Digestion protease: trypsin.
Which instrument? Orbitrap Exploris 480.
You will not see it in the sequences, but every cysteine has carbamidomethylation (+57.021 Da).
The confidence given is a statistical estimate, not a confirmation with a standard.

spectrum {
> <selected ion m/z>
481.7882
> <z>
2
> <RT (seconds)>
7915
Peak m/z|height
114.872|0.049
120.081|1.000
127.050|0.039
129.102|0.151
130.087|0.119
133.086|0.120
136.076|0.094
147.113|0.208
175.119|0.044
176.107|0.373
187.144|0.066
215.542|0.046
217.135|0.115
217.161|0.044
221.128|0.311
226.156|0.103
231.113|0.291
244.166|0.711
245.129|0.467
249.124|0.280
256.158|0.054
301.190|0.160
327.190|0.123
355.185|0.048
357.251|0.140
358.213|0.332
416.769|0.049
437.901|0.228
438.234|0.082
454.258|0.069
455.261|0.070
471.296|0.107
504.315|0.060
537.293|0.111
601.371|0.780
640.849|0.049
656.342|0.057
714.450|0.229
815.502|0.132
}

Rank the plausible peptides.
FTIPFLPK - confident

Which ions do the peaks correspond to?
147.113,y1
244.166,y2
357.251,y3
504.315,y4
601.371,y5
301.190,y5++
714.450,y6
815.502,y7
249.124,b2
129.102,y1-H2O
130.087,y1-NH3
226.156,y2-H2O
231.113,b2-H2O
221.128,a2
217.135,int. PF-CO
245.129,int. PF
358.213,int. IPF
471.296,int. IPFL
120.081,imm. F

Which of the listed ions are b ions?
b2.

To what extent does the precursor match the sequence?
Compared with the calculated m/z (481.7891), the error amounts to -1.9 ppm.